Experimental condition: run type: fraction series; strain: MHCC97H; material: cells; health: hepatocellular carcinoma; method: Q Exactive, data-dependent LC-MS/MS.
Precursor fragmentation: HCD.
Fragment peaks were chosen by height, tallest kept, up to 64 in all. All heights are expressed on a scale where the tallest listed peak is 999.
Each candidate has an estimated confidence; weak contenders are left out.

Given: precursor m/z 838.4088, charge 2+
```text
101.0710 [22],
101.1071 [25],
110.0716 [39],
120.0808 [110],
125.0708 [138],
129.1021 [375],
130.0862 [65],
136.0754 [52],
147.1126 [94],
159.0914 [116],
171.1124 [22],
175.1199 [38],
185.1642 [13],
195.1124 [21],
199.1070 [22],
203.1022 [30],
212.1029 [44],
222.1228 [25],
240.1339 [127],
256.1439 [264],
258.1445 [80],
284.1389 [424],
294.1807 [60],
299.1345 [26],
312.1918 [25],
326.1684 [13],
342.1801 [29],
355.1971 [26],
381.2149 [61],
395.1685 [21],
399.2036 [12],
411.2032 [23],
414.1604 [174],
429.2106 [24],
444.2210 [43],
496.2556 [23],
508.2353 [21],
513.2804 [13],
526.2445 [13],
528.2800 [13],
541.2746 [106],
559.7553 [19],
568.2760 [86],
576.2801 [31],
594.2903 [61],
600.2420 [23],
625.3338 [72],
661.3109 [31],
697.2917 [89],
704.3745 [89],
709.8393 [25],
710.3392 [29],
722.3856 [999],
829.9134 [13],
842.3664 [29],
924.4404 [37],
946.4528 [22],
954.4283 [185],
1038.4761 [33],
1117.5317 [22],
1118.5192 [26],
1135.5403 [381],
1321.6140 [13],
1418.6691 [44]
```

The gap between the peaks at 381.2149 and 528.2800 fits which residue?
A gap of 147.0651 fits phenylalanine (F), residue mass 147.0684.

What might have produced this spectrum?
KEPWPNSDPPFSFK, secure, 99%

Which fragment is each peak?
[(101.1071, "a1"), (120.0808, "imm F"), (129.1021, "y1-H2O"), (130.0862, "y1-NH3"), (147.1126, "y1"), (159.0914, "imm W"), (195.1124, "internal PP"), (212.1029, "internal PN"), (240.1339, "b2-H2O"), (256.1439, "internal PW-CO"), (258.1445, "b2"), (284.1389, "internal PW"), (294.1807, "y2"), (299.1345, "internal PNS"), (342.1801, "internal PPF"), (355.1971, "b3"), (381.2149, "y3"), (411.2032, "b7-H2O++"), (414.1604, "internal PNSD"), (429.2106, "internal PPFS"), (513.2804, "a4"), (526.2445, "b9++"), (528.2800, "y4"), (541.2746, "b4"), (559.7553, "y10-NH3++"), (568.2760, "y10++"), (576.2801, "internal PPFSF"), (625.3338, "y5"), (661.3109, "y11++"), (697.2917, "internal PWPNSD"), (704.3745, "y6-H2O"), (709.8393, "y12++"), (710.3392, "y12++ isotope"), (722.3856, "y6"), (924.4404, "y8"), (954.4283, "b8"), (1117.5317, "y10-H2O"), (1118.5192, "y10-NH3"), (1135.5403, "y10"), (1321.6140, "y11"), (1418.6691, "y12")]

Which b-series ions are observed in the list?
b2, b3, b4, b8 and b9.

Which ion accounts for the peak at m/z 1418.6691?
Ion y12 is the peak at m/z 1418.6691: the last 12 residues (PWPNSDPPFSFK), charge 1+.